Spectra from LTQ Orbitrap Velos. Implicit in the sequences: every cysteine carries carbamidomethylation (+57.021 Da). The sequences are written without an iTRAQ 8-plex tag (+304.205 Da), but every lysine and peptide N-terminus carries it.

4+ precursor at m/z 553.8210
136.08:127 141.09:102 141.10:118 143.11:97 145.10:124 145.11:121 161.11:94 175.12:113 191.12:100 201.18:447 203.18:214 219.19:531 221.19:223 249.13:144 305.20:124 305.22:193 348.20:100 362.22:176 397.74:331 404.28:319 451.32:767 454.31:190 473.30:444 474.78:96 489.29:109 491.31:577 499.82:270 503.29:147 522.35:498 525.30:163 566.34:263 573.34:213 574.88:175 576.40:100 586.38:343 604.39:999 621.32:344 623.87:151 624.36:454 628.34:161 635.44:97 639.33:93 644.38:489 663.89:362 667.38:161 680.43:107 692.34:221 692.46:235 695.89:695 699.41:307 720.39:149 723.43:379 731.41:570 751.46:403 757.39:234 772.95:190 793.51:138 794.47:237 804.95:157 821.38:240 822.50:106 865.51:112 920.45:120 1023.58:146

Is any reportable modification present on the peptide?
Yes. Modification list: oxidation on M9.

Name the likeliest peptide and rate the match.
VSLFAGSTM[Oxidation]KDK
Reliability: near certain

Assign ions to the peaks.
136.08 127 ?
141.09 102 ?
141.10 118 ?
143.11 97 ?
145.10 124 ?
145.11 121 ?
161.11 94 ?
175.12 113 ?
191.12 100 ?
201.18 447 ?
203.18 214 ?
219.19 531 ?
221.19 223 ?
249.13 144 ?
305.20 124 ?
305.22 193 whole tag
348.20 100 ?
362.22 176 ?
397.74 331 ?
404.28 319 b1
451.32 767 y1
454.31 190 ?
473.30 444 b2-H2O
474.78 96 ?
489.29 109 ?
491.31 577 b2
499.82 270 y3^2+
503.29 147 ?
522.35 498 ?
525.30 163 ?
566.34 263 y2
573.34 213 y4^2+
574.88 175 ?
576.40 100 a3
586.38 343 b3-H2O
604.39 999 b3
621.32 344 ?
623.87 151 y5^2+
624.36 454 ?
628.34 161 ?
635.44 97 ?
639.33 93 ?
644.38 489 ?
663.89 362 y7-CH4SO^2+
667.38 161 y6^2+
680.43 107 ?
692.34 221 ?
692.46 235 ?
695.89 695 y7^2+
699.41 307 y8-CH4SO^2+
720.39 149 ?
723.43 379 ?
731.41 570 y8^2+
751.46 403 b4
757.39 234 ?
772.95 190 y9-CH4SO^2+
793.51 138 ?
794.47 237 ?
804.95 157 y9^2+
821.38 240 ?
822.50 106 b5
865.51 112 ?
920.45 120 ?
1023.58 146 ?

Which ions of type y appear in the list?
y1, y2, y3, y4, y5, y6, y7, y8 and y9.

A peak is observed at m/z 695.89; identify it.
For m/z 695.89, the assignment is y7^2+: the last 7 residues (GSTMKDK), charge 2+.

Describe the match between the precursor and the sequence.
Calculated m/z: 553.8248; error: -6.9 ppm.

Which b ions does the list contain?
b1, b2, b3, b4 and b5.